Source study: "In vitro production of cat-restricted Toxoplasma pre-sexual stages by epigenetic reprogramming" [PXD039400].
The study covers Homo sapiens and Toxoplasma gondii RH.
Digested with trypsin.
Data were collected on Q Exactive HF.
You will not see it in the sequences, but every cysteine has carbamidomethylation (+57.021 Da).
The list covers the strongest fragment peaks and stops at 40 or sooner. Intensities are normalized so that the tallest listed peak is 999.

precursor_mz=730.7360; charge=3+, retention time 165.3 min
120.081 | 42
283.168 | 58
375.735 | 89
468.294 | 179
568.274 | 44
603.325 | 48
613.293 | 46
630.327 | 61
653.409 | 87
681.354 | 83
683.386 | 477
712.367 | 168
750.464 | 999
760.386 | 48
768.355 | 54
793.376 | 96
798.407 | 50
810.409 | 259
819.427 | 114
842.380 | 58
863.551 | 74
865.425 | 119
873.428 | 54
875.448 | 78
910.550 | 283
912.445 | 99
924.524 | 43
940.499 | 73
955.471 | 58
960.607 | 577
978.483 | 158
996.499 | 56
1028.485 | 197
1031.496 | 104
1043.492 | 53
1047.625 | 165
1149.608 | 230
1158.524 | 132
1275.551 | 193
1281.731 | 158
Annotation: 120.081 (imm F), 375.735 (y7++), 468.294 (y4), 568.274 (b5), 653.409 (y6), 681.354 (b6), 750.464 (y7), 793.376 (b7-NH3), 810.409 (b7), 863.551 (y8), 960.607 (y9), 978.483 (b9-H2O), 996.499 (b9), 1047.625 (y10), 1281.731 (y12)
Best candidate: PLNQDLEVSFSPLPGKPPVR (99%)
Mods: none; Chemical formula: C100H160N26O29; Calculated monoisotopic mass: 2189.1845 Da; Error: +0.8 ppm; Bonds covered: 11 of 19; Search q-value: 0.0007; Precursor neutral mass: 2189.186 Da; Residues whose order the peaks leave open: P1-D5, G15-K16, P17-R20